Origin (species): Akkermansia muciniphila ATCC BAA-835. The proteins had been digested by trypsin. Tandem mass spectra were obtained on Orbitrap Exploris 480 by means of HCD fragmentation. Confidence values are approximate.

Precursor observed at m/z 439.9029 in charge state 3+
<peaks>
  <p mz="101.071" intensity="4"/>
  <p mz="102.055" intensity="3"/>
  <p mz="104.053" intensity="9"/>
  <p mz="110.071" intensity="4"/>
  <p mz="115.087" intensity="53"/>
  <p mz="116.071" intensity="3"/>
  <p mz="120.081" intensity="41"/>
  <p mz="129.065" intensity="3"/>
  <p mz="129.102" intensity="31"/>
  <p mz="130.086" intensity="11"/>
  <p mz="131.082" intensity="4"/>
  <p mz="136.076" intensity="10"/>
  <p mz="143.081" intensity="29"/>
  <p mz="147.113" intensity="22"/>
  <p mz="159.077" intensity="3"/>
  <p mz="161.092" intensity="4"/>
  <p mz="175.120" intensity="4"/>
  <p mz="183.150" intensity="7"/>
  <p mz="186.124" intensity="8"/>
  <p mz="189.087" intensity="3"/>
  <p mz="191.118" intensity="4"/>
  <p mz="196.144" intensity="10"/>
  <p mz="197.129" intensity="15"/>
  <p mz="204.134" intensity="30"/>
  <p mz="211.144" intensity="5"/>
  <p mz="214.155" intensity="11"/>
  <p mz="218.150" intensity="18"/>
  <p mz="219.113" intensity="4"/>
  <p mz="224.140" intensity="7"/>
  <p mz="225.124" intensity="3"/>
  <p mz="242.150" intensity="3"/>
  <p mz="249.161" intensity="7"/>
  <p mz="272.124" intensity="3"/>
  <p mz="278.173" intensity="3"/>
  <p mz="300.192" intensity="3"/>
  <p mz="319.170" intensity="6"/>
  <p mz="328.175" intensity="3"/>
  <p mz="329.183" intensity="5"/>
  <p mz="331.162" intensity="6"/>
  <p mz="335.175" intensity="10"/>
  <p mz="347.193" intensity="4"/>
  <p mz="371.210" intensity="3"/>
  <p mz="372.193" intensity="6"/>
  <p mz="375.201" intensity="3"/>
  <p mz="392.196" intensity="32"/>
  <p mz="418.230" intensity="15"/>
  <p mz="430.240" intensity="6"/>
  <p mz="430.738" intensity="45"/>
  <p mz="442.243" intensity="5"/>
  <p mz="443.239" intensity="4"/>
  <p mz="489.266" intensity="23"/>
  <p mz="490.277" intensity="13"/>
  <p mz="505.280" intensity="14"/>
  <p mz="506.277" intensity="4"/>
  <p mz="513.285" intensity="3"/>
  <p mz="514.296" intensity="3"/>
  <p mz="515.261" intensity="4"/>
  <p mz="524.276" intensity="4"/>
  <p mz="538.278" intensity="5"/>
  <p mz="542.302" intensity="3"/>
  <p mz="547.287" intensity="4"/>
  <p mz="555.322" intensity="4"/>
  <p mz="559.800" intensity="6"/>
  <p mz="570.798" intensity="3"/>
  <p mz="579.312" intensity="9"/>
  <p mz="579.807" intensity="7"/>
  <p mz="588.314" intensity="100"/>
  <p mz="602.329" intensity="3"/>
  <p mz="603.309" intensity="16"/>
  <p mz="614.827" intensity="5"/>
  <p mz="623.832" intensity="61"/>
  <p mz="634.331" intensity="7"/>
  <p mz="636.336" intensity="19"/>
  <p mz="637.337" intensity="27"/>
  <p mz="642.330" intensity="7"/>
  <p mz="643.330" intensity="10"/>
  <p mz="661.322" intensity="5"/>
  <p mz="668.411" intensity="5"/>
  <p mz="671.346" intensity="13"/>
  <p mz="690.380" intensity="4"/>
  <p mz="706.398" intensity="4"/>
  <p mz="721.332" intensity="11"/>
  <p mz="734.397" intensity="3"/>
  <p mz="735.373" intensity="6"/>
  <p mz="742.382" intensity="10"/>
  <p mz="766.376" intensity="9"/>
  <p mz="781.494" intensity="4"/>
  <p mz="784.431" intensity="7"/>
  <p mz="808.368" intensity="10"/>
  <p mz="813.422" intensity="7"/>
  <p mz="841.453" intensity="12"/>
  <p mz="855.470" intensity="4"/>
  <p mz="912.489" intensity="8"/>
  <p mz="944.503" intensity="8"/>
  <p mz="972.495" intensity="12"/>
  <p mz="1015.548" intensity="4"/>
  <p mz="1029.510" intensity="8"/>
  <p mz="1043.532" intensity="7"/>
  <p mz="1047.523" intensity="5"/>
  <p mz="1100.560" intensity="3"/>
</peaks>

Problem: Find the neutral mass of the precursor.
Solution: Applying (m/z − 1.00728) × 3 yields 1316.687 Da.

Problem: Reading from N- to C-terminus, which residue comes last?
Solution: It is lysine (K).

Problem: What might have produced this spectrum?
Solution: AAGNRLTEIGMGK - very high, 99%

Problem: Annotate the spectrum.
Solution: 147.11 = y1 +K; 204.13 = y2 +G; 335.18 = y3 +M; 392.20 = y4 +G; 505.28 = y5 +I; 735.37 = y7 +TE; 559.80 = y10²⁺ +NRL; 588.31 = y11²⁺ +G; 623.83 = y12²⁺ +A; 143.08 = b2 +AA; 813.42 = b8; 129.10 = y1-H2O; 130.09 = y1-NH3; 186.12 = y2-H2O; 579.31 = y11-H2O²⁺; 614.83 = y12-H2O²⁺; 115.09 = a2; 328.18 = int GNR; 102.06 = immonium E; 104.05 = immonium M
Likely also present: QLFAAEAK, 2+, precursor 439.24. Ions: 218.15 = y2; 242.15 = b2; 347.19 = y3; 418.23 = y4; 489.27 = y5; 636.34 = y6